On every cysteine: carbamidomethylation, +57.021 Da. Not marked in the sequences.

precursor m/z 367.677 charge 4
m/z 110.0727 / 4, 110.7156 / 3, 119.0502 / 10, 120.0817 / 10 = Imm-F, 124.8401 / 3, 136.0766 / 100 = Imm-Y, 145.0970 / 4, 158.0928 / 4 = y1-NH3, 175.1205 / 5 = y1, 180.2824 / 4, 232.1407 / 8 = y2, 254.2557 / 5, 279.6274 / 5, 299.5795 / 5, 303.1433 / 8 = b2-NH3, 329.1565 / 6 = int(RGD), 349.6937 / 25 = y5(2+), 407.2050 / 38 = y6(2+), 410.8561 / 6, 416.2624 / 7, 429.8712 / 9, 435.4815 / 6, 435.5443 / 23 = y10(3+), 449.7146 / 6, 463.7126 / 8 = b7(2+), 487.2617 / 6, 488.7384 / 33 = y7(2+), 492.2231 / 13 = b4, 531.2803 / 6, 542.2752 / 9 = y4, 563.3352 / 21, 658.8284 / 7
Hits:
#1 YRGDYDRFYGR | 0.99
Mods: none; Formula: C66H90N20O19; Share of listed intensity explained: 71%; Protein match: Heterogeneous nuclear ribonucleoprotein U-like protein 2 (HNRNPUL2, Q1KMD3); Position in protein: 694-704; Taxon: Homo sapiens; Precursor neutral mass: 1466.679 Da

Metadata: The sample was sourced from Homo sapiens. Peptides were produced with trypsin as the protease. Fragmented by HCD.